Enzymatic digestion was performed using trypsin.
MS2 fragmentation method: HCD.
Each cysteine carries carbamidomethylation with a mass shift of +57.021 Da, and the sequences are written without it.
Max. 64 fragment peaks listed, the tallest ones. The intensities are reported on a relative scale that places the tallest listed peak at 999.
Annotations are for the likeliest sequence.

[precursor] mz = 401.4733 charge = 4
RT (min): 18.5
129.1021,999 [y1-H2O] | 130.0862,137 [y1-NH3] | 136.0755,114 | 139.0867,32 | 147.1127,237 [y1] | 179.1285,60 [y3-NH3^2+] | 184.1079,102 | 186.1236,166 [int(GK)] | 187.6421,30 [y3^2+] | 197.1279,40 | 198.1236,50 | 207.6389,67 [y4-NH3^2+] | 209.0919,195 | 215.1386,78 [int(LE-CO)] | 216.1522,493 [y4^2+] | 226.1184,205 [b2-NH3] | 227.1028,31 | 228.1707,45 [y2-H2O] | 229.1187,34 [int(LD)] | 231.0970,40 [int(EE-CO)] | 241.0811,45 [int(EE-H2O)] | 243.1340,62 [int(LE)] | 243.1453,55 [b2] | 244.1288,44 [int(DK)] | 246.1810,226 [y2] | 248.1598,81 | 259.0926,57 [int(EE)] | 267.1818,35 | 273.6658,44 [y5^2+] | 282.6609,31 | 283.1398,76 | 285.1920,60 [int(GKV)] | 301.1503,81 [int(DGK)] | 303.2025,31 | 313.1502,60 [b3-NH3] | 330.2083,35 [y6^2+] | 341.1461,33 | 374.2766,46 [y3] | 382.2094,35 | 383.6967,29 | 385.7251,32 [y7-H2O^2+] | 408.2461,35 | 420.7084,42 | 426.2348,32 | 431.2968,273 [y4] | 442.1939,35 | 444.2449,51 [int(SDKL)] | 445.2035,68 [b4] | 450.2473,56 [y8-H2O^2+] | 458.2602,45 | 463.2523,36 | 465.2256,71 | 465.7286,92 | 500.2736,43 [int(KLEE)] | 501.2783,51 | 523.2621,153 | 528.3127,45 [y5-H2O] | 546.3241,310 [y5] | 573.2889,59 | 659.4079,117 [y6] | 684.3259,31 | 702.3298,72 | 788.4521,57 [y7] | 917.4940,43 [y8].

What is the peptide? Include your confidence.
NKSDKLEELDGKVK
Confidence in the match: near certain

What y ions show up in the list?
y1, y2, y3, y4, y5, y6, y7 and y8.

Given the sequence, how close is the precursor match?
Compared with the calculated m/z (401.4729), the error amounts to +1.0 ppm.

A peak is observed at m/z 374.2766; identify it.
m/z 374.2766, ion y3, the last 3 residues (KVK), charge 1+.